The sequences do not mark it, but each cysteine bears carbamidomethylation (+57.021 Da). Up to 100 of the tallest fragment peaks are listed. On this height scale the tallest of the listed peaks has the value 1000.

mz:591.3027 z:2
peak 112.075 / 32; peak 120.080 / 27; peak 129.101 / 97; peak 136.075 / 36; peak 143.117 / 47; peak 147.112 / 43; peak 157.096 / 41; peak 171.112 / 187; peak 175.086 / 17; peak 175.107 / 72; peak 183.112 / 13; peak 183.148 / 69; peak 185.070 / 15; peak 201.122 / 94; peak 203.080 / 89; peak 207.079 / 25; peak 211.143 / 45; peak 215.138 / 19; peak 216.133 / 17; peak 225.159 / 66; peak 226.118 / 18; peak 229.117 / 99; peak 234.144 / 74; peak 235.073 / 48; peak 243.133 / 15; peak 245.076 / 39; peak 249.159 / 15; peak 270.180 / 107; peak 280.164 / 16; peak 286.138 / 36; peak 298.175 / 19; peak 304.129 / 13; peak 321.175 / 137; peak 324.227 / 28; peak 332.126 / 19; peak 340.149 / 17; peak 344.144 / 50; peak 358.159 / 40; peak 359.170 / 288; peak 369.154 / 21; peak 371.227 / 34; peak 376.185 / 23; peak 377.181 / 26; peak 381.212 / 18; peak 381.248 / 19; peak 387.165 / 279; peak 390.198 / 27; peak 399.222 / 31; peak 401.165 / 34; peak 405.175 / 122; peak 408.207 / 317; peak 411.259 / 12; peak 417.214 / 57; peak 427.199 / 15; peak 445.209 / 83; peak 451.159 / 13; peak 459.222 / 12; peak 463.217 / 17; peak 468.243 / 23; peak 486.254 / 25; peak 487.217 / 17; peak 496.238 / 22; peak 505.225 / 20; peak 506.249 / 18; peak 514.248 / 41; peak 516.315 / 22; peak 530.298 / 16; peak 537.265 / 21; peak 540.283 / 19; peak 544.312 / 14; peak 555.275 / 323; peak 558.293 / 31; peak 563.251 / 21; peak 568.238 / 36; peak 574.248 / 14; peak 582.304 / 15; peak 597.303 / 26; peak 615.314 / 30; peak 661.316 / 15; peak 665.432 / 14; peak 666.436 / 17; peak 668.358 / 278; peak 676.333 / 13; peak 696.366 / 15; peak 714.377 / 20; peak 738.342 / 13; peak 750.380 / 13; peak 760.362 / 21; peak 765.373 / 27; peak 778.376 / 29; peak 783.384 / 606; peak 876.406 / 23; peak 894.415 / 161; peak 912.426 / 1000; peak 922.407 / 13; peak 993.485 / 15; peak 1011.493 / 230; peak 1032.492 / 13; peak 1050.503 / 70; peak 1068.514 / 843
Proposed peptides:
  LGVQ(+0.98)DLFSSSK (99%)
Mods: deamidation on Q4; Molecular formula: C52H84N12O19; Matched intensity: 71%; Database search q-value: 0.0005; Precursor neutral mass: 1180.591 Da; Residues the ladder does not order: none
Peak assignments: {"immonium F": 120.08, "y1-H2O": 129.10, "a2": 143.12, "y1": 147.11, "GV internal": 157.10, "b2": 171.11, "VQ(+0.98)-CO internal": 201.12, "y2-H2O": 216.13, "VQ(+0.98) internal": 229.12, "y2": 234.14, "Q(+0.98)D internal": 245.08, "b3": 270.18, "GVQ(+0.98) internal": 286.14, "y3": 321.18, "VQ(+0.98)D internal": 344.14, "Q(+0.98)DL internal": 358.16, "a4": 371.23, "DLF internal": 376.19, "b4-H2O": 381.21, "y4-H2O": 390.20, "b4": 399.22, "GVQ(+0.98)D internal": 401.17, "y4": 408.21, "DLFS internal": 463.22, "a5": 486.25, "b5-H2O": 496.24, "Q(+0.98)DLF internal": 505.23, "y9(2+)": 506.25, "b5": 514.25, "y5-H2O": 537.27, "y5": 555.28, "prec-H2O(2+)": 582.30, "y6": 668.36, "y7-H2O": 765.37, "y7": 783.38, "y8-H2O": 894.42, "y8": 912.43, "y9-H2O": 993.49, "y9": 1011.49, "y10-H2O": 1050.50, "y10": 1068.51}

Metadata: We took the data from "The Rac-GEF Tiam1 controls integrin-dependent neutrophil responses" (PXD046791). The sample was obtained from Mus musculus. Recorded for this sample: material: neutrophils; treatment: fMLP; bait GST-Rac1-G15A; extract: GST-Rac1-G15A pull-down, high-pH reversed-phase fractions. Digestion was done with trypsin. Instrument: Orbitrap Fusion Lumos (fragmentation by HCD).